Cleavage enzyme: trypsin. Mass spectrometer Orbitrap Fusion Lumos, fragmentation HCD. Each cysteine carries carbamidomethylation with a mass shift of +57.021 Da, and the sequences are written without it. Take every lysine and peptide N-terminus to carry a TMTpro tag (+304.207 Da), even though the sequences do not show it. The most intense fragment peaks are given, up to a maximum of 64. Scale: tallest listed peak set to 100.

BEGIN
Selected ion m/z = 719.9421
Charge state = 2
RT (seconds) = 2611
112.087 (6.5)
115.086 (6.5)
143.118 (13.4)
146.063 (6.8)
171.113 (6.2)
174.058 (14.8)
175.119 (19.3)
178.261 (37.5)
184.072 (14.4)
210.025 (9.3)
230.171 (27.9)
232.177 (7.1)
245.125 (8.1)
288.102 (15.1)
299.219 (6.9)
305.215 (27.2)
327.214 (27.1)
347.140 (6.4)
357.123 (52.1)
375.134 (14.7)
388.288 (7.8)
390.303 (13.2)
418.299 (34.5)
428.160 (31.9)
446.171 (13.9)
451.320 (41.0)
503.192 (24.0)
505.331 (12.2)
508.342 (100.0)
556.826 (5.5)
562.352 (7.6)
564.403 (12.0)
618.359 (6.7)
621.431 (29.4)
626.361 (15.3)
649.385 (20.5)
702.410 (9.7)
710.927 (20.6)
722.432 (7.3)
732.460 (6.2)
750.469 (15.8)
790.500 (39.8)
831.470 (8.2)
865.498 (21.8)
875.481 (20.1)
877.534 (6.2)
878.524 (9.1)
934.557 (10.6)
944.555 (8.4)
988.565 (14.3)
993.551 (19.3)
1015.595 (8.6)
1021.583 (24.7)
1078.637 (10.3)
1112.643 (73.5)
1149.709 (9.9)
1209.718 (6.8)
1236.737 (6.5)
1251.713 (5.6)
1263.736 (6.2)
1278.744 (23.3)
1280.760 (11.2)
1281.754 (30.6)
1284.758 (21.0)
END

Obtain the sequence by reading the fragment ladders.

The neutral mass calculated from the precursor m/z 719.9421 and charge 2+ is 1437.870 Da.

The y series goes from the C-terminus, and its starting value is water plus a proton (19.018):
y1 451.320: +432.302 = K(+304.21)
y2 564.403: +113.083 = L/I
y4 790.500: +226.097 = a mass that would fit E + P
y5 877.534: +87.034 = S
y6 934.557: +57.023 = G
y7 1021.583: +87.026 = S
The gap from the last y ion to the whole peptide (MH+) is 417.29, which corresponds to L/I with the terminal +304.21

The b ions, taken from the N-terminus, build up from a proton (1.007):
b1 418.299: +417.292 = L/I with the terminal +304.21
b2 505.331: +87.032 = S
b3 562.352: +57.021 = G
b4 649.385: +87.033 = S
b6 875.481: +226.096 = a mass that would fit E + P
b7 988.565: +113.084 = L/I
The whole peptide (MH+ - H2O) lies 432.30 above the last b ion, matching K(+304.21)

Result: LSGS[gap 226.096]LK, incomplete where a mass is shown. Leu and Ile weigh the same, so both are written L.

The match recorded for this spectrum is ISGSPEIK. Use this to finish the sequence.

PE weighs 226.095, for the gap of 226.096.
Whole peptide: calculated 1437.869 Da, measured 1437.870.

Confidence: almost certain, 99%
Assignments: 305.215 is tag ion | 390.303 is a1+ | 418.299 is b1+ | 451.320 is y1+ | 505.331 is b2+ | 562.352 is b3+ | 564.403 is y2+ | 649.385 is b4+ | 790.500 is y4+ | 875.481 is b6+ | 877.534 is y5+ | 934.557 is y6+ | 988.565 is b7+ | 1021.583 is y7+